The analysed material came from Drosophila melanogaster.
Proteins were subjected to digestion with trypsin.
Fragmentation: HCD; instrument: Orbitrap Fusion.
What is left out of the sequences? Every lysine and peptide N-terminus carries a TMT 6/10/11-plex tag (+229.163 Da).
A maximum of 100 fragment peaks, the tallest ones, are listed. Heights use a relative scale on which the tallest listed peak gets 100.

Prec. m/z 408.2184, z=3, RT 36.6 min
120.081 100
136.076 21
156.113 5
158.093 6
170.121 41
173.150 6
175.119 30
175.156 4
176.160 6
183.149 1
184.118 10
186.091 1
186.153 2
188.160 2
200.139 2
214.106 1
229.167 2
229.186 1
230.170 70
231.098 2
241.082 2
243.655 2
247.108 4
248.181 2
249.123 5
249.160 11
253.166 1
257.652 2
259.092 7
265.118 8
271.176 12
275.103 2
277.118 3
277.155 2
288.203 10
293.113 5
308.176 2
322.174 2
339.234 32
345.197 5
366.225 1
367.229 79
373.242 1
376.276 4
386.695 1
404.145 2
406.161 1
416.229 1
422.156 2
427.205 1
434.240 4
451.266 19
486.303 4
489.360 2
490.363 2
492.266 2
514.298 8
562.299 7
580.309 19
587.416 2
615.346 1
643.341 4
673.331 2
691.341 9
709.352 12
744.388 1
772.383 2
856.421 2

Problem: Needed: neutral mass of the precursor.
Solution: 1221.633 Da = 3 × (m/z − 1.00728).

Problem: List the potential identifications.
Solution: HFEEYIR
Estimated probability: 99%
Lower-ranked matches: none

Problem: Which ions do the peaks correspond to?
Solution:
| m/z | ion |
|---|---|
| 175.119 | y1 +R |
| 288.203 | y2 +I |
| 451.266 | y3 +Y |
| 580.309 | y4 +E |
| 709.352 | y5 +E |
| 856.421 | y6 +F |
| 367.229 | b1 +H |
| 184.118 | b1^2 |
| 514.298 | b2 +F |
| 257.652 | b2^2 |
| 643.341 | b3 +E |
| 322.174 | b3^2 |
| 772.383 | b4 +E |
| 386.695 | b4^2 |
| 158.093 | y1-NH3 |
| 271.176 | y2-NH3 |
| 434.240 | y3-NH3 |
| 562.299 | y4-H2O |
| 691.341 | y5-H2O |
| 339.234 | a1 |
| 486.303 | a2 |
| 615.346 | a3 |
| 744.388 | a4 |
| 231.098 | int(EE-CO) |
| 241.082 | int(EE-H2O) |
| 249.123 | int(FE-CO) |
| 249.160 | int(YI-CO) |
| 259.092 | int(EE) |
| 265.118 | int(EY-CO) |
| 275.103 | int(EY-H2O) |
| 277.118 | int(FE) |
| 277.155 | int(YI) |
| 293.113 | int(EY) |
| 404.145 | int(EEY-H2O) |
| 406.161 | int(FEE) |
| 422.156 | int(EEY) |
| 120.081 | F immonium |
| 136.076 | Y immonium |
| 230.170 | cleaved tag |

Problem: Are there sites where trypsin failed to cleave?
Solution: The peptide contains none.

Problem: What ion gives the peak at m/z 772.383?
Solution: That's b4 at m/z 772.383, in other words the first 4 residues (HFEE), charge 1+.